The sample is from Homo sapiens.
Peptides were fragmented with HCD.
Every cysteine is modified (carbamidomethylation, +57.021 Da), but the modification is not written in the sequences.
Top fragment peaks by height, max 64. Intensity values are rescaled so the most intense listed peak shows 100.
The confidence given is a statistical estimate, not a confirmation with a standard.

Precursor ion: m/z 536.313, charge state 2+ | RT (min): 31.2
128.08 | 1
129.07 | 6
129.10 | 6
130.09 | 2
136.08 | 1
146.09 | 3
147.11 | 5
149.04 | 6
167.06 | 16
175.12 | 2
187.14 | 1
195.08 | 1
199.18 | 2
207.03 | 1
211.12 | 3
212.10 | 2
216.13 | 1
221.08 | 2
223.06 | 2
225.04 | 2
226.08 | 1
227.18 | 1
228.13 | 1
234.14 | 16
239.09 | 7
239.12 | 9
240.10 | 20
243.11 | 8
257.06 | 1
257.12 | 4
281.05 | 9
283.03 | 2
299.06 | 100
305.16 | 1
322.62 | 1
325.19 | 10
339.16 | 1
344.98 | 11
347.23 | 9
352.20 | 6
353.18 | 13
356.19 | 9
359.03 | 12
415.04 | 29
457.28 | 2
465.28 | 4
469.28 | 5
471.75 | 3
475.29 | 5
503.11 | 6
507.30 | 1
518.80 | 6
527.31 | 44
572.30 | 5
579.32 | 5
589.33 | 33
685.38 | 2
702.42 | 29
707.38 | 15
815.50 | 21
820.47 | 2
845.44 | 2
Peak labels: y1-H2O = 129.10, y1-NH3 = 130.09, y1 = 147.11, int. II-CO = 199.18, y2-H2O = 216.13, int. II = 227.18, int. IN = 228.13, y2 = 234.14, b2-H2O = 239.12, b2-NH3 = 240.10, int. NQ = 243.11, b2 = 257.12, y3 = 347.23, b3-H2O = 352.20, b3-NH3 = 353.18, int. INQ = 356.19, y4-H2O = 457.28, b4-H2O = 465.28, int. QIIN = 469.28, y4 = 475.29, p-H2O++ = 527.31, y5-NH3 = 572.30, b5-H2O = 579.32, y5 = 589.33, y6 = 702.42, b6-H2O = 707.38, y7 = 815.50, b7-H2O = 820.47
Leading candidate: QQIINQISK 0.99
Modifications: none | Formula: C46H82N14O15 | Share of listed intensity explained: 53% | Backbone bonds with an ion: 7 of 8 | Precursor neutral mass: 1070.611 Da